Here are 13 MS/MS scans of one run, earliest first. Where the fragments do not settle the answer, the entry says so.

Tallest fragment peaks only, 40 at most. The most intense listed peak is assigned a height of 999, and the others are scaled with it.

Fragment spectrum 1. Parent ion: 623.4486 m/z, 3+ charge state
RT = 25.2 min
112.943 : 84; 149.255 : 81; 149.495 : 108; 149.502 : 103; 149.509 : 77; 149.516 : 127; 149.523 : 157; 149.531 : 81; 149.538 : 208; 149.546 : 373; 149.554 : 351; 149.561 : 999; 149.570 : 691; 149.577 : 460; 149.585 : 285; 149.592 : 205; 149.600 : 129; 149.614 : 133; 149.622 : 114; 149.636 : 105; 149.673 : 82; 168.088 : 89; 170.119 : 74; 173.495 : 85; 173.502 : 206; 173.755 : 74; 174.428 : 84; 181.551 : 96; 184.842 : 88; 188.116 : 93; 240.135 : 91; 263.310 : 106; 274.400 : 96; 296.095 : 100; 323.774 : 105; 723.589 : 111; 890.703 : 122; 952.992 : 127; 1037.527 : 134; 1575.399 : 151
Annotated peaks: -
Proposed sequence: unassigned

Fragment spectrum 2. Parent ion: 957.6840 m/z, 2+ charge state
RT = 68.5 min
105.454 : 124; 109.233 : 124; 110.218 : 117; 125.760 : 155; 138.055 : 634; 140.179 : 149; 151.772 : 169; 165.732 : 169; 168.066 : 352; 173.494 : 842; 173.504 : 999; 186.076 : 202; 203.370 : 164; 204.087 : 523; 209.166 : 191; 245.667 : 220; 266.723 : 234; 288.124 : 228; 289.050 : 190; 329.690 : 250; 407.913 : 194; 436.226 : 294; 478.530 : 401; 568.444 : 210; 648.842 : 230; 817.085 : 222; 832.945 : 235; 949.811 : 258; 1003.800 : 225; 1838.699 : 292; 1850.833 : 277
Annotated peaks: -
Proposed sequence: unidentified

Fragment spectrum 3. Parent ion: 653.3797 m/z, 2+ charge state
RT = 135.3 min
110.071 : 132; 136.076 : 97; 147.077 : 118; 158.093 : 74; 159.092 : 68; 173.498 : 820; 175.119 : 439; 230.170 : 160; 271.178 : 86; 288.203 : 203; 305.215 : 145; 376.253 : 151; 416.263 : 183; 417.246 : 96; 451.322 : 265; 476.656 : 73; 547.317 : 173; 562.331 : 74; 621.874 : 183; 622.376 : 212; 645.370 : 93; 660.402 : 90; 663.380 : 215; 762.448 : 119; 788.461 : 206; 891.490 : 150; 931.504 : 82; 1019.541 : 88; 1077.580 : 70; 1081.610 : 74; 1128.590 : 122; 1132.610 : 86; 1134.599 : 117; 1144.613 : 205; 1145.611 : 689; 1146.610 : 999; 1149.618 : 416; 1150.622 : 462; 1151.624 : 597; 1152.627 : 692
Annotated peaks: 158.093: y1-NH3 | 175.119: y1 | 305.215: tag ion | 547.317: b2 | 660.402: b3 | 788.461: b4
Proposed sequence: (+304.21)-QNLQLETR (prob. 65%)
Apparently also in the isolation window: (+304.21)-AWTVEQLR (2+, m/z 653.88): 288.203: y2 | 416.263: y3 | 562.331: b2 | 663.380: b3 | 762.448: b4 | 891.490: b5 | 931.504: y7

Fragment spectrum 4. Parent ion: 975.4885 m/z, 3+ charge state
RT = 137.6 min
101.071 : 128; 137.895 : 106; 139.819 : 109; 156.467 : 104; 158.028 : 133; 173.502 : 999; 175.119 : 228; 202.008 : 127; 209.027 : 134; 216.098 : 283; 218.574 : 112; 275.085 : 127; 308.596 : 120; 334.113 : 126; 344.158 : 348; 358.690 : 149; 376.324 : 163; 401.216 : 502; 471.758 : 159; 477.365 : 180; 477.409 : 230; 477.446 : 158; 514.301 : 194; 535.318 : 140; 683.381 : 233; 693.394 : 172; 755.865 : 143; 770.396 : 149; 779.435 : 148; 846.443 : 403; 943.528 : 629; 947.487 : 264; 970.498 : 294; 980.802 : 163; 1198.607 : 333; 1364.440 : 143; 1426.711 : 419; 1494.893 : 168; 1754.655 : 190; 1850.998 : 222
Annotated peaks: -
Proposed sequence: unknown

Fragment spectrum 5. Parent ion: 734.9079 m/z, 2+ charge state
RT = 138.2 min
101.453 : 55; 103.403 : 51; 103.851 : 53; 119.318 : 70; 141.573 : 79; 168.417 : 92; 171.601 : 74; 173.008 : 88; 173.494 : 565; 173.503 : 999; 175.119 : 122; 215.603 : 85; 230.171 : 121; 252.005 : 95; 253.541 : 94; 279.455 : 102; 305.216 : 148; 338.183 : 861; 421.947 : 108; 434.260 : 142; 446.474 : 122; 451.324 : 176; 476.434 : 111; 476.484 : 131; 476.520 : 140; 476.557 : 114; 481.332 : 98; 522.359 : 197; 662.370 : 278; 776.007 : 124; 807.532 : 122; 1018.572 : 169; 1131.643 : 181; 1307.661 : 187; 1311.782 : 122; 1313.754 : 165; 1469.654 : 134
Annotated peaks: -
Proposed sequence: no confident match

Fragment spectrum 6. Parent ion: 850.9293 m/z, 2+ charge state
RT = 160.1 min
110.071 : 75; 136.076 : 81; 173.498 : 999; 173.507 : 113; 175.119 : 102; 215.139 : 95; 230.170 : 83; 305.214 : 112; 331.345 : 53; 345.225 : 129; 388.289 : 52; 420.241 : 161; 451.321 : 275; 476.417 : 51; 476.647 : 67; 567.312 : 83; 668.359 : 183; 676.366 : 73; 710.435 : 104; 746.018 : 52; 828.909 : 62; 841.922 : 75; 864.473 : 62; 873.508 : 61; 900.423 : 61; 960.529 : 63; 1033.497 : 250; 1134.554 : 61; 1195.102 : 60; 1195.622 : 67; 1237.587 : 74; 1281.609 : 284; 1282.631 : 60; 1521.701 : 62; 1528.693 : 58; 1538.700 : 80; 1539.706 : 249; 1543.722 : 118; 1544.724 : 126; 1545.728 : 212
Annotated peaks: 175.119: y1 | 305.214: tag ion | 420.241: b1 | 567.312: b2 | 668.359: a3 | 841.922: p-H2O++ | 1134.554: y9 | 1195.622: b7 | 1281.609: y10
Proposed sequence: (+304.21)-DFELLC(+57.02)LDDTR (prob. 50%)

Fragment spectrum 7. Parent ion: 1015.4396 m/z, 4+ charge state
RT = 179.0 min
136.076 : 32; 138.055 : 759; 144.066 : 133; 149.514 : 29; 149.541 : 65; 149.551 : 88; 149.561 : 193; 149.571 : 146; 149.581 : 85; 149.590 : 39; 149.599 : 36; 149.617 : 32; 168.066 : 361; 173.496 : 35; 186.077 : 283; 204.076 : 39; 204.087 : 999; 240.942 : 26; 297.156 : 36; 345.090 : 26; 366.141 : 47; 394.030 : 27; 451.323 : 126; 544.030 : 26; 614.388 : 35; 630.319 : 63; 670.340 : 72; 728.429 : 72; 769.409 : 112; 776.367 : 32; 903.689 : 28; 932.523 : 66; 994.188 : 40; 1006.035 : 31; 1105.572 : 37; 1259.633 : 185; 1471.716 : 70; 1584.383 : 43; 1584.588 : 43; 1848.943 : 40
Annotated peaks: -
Proposed sequence: unassigned

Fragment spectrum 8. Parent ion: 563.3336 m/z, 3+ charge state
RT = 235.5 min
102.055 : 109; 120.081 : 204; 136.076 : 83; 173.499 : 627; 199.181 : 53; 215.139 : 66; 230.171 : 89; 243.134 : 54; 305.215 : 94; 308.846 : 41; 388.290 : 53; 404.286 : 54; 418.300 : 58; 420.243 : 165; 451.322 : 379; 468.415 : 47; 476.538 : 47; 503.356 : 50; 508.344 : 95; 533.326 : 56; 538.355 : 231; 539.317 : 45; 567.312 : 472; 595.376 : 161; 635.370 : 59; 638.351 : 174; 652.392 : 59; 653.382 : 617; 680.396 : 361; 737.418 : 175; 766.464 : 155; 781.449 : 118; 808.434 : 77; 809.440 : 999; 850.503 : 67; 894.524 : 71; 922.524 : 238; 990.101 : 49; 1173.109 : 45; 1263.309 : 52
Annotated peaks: -
Proposed sequence: unknown

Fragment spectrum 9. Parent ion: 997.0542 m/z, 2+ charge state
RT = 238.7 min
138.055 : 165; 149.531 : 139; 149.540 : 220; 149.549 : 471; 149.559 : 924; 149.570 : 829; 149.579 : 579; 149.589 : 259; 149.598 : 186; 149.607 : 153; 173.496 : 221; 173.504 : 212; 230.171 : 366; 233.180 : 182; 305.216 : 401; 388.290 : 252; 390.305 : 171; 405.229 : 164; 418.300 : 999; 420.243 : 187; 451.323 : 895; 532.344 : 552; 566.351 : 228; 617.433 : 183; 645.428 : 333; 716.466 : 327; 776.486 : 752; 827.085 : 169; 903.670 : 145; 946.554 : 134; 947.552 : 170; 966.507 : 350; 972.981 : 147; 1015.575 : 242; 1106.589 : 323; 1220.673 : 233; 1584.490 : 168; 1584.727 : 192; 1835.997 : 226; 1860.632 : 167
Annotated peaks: -
Proposed sequence: none found

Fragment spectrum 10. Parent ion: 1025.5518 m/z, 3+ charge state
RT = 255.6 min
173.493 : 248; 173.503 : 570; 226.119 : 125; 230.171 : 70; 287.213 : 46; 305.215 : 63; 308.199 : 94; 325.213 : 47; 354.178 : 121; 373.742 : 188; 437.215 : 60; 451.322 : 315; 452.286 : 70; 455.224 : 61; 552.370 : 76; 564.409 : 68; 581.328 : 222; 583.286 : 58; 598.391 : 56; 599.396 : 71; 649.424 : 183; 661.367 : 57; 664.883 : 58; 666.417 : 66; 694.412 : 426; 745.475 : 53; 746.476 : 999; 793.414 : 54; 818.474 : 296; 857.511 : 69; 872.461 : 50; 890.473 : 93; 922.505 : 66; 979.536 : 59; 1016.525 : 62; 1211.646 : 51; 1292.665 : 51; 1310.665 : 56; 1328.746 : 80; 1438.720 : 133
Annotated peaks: -
Proposed sequence: not identified
A peptide near this m/z would explain some peaks: (+304.21)-FELPMGTTEQPPLPQQTQPPTK(+304.21) (3+, m/z 1025.22): 451.322: y1 | 552.370: y2 | 581.328: b2 | 649.424: y3 | 694.412: b3 | 746.476: y4 | 922.505: b5 | 1310.665: b9 | 1328.746: y9 | 1438.720: b10

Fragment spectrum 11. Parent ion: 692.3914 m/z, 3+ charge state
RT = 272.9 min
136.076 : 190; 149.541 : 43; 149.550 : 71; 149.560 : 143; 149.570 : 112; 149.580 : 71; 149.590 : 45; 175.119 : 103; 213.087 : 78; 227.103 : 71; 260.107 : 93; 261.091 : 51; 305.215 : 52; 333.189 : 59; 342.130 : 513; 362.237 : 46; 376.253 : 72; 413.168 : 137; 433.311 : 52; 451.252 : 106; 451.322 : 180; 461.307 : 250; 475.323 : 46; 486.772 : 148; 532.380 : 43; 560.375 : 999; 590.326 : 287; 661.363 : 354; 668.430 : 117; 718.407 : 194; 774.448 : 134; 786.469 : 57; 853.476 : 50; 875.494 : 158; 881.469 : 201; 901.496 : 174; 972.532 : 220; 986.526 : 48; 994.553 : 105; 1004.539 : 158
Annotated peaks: -
Proposed sequence: no reliable match
A peptide near this m/z would explain some peaks: (+304.21)-GVVPEDAVETLAGSLGTR (3+, m/z 692.38): 175.119: y1 | 333.189: y3 | 461.307: b2 | 560.375: b3 | 590.326: y6 | 661.363: y7 | 774.448: y8 | 786.469: b5 | 875.494: y9 | 901.496: b6 | 972.532: b7 | 1004.539: y10

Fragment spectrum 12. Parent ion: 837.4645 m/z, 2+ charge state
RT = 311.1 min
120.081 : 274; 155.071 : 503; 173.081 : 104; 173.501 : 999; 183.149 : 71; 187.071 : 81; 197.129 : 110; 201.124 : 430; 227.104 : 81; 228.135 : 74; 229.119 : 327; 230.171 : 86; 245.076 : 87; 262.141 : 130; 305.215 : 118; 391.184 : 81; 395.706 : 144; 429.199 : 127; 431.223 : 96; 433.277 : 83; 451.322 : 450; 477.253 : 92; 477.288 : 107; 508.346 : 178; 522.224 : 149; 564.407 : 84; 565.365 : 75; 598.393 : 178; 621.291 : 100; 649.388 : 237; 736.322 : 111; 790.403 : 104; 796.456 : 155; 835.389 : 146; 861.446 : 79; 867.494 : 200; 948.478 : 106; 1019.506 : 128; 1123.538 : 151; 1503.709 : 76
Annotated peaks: 120.081: imm. F | 305.215: tag ion | 451.322: y1 | 598.393: y2 | 790.403: b5 | 796.456: y5-NH3 | 861.446: b6 | 867.494: y6-NH3 | 948.478: b7 | 1019.506: b8
Proposed sequence: (+304.21)-GNDQAASAGFK(+304.21) (prob. 80%)

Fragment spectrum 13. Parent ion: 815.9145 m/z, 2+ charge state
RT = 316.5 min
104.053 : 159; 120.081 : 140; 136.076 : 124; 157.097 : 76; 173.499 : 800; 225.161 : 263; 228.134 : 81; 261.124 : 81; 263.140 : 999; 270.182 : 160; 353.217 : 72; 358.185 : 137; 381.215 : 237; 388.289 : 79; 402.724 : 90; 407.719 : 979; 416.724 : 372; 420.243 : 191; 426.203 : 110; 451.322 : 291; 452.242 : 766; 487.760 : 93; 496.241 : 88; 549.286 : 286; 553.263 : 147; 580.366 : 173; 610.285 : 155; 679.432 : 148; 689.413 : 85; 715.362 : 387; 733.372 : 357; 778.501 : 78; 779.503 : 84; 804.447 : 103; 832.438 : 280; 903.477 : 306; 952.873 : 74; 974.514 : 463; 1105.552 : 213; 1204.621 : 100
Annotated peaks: -
Proposed sequence: unknown

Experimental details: organism=Mus musculus. Peptides were generated by digestion with trypsin. The instrument in this experiment was Orbitrap Fusion; ions were fragmented by HCD.